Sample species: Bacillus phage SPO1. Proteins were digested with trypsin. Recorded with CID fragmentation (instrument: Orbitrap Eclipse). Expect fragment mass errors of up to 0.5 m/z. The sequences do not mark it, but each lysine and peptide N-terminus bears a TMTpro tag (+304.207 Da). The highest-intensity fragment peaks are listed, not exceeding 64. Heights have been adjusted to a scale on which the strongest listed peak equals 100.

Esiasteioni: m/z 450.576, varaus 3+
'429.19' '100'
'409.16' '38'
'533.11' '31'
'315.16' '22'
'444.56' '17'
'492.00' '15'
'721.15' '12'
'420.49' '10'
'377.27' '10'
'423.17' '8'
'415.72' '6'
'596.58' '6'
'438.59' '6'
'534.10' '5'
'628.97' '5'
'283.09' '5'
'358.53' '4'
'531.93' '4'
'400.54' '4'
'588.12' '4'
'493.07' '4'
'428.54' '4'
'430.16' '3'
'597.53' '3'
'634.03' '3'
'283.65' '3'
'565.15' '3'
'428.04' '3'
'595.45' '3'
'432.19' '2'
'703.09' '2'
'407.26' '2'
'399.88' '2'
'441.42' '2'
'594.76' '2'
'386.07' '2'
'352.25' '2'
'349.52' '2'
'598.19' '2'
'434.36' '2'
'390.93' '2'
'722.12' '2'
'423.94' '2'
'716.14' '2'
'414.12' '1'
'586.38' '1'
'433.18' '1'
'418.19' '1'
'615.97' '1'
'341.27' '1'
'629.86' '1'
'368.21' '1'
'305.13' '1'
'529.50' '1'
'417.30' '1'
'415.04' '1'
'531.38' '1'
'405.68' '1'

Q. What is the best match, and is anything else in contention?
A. {"LDTSHGM[+15.9949]IR": 0.98}

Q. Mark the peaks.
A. 409.16 -> y7++; 533.11 -> b2; 315.16 -> y5++; 444.56 -> p-H2O+++; 492.00 -> y4; 721.15 -> b4; 420.49 -> b5-H2O++; 534.10 -> b2 isotope; 358.53 -> y6++; 588.12 -> b8++; 493.07 -> y4 isotope; 722.12 -> b4 isotope

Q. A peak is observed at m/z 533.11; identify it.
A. m/z 533.11 is labelled b2, which refers to the first 2 residues (LD), charge 1+.

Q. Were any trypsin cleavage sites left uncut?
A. The peptide contains none.

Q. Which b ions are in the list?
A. b2, b4 and b8.

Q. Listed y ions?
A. y4, y5, y6 and y7.